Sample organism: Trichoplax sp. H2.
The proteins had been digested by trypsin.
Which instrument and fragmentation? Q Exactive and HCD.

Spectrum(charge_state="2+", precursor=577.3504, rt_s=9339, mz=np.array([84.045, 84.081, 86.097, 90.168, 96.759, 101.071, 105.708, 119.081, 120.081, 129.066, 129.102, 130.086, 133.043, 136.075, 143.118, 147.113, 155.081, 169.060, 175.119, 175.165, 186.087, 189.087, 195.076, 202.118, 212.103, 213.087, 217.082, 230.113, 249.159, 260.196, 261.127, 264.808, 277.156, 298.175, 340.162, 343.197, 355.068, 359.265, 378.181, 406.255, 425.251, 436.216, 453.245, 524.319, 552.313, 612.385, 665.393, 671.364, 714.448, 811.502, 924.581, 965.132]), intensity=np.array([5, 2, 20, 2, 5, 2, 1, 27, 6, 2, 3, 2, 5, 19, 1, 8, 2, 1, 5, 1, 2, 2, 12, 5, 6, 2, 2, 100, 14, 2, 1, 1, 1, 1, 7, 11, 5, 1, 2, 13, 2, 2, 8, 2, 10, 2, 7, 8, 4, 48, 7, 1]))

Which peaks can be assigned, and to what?
147.113: y(1) +K
260.196: y(2) +I
359.265: y(3) +V
714.448: y(7)
811.502: y(8) +P
406.255: y(8) 2+
924.581: y(9) +L
230.113: b(2) +TQ
343.197: b(3) +L
129.102: y(1)-H2O
130.086: y(1)-NH3
212.103: b(2)-H2O
213.087: b(2)-NH3
202.118: a(2)
155.081: int PG
186.087: int GQ
340.162: int PGGQ
453.245: int PGGQI
552.313: int PGGQIV
84.045: imm Q-NH3
84.081: imm K-NH3
86.097: imm L/I
101.071: imm Q

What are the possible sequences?
TQLPGGQIVIK
P(correct): 99%

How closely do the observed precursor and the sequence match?
Calculated m/z: 577.3506; error: -0.4 ppm.